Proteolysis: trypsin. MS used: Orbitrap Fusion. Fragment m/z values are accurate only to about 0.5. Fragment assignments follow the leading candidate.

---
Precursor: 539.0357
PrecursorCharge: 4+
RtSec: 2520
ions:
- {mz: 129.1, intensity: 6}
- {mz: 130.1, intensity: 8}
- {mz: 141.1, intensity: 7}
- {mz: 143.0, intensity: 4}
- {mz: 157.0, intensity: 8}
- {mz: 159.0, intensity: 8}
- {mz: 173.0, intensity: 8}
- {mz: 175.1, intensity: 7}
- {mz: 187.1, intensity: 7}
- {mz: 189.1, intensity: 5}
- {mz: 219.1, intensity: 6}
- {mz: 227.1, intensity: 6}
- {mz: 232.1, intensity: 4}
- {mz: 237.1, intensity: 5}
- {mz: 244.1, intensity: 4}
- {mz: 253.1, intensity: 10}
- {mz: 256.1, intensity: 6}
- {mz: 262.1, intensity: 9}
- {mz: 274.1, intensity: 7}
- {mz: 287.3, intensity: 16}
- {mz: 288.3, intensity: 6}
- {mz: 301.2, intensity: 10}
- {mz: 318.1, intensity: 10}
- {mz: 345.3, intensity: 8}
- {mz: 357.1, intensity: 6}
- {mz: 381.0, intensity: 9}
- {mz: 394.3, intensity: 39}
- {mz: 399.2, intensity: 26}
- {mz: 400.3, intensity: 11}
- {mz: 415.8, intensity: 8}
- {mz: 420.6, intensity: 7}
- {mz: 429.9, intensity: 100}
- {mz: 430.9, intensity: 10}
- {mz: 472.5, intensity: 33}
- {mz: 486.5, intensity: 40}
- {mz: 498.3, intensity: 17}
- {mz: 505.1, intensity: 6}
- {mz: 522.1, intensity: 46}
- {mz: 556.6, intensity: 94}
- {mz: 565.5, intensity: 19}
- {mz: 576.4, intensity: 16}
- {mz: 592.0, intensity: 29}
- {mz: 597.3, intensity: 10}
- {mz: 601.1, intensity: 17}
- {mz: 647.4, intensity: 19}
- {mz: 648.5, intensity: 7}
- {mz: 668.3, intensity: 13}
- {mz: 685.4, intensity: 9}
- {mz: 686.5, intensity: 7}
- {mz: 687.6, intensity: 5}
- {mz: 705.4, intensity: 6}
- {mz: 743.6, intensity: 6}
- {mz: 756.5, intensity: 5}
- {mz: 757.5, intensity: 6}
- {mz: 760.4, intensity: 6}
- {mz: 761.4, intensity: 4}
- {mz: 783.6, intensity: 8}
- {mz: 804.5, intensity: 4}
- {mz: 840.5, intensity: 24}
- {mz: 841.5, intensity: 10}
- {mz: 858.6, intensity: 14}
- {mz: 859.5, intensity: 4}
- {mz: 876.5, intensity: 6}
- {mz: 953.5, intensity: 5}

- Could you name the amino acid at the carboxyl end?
  K (lysine).

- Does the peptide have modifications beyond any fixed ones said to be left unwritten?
  No reportable modification.

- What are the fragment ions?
  y1-NH3 130.1 | y2-H2O 244.1 | y2 262.1 | b5++ 301.2 | b7++ 394.3 | y3 399.2 | b8++ 429.9 | b9++ 486.5 | y4 498.3 | b10++ 522.1 | y11++ 556.6 | b11++ 565.5 | y12++ or b12-H2O++ 592.0 | y5 597.3 | b12++ 601.1 | y6 668.3 | b15++ 743.6 | y8 840.5 | y8 isotope 841.5

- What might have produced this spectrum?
  RVHAHADAIASALGDAVVHDK, probability 99%

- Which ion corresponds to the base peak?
  m/z 429.9 = b8++; the first 8 residues (RVHAHADA), charge 2+.

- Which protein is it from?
  Glycine dehydrogenase (decarboxylating) (gcvP, A0QYF7), residues 368 to 388.

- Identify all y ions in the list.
  y2, y3, y4, y5, y6, y8 and y11.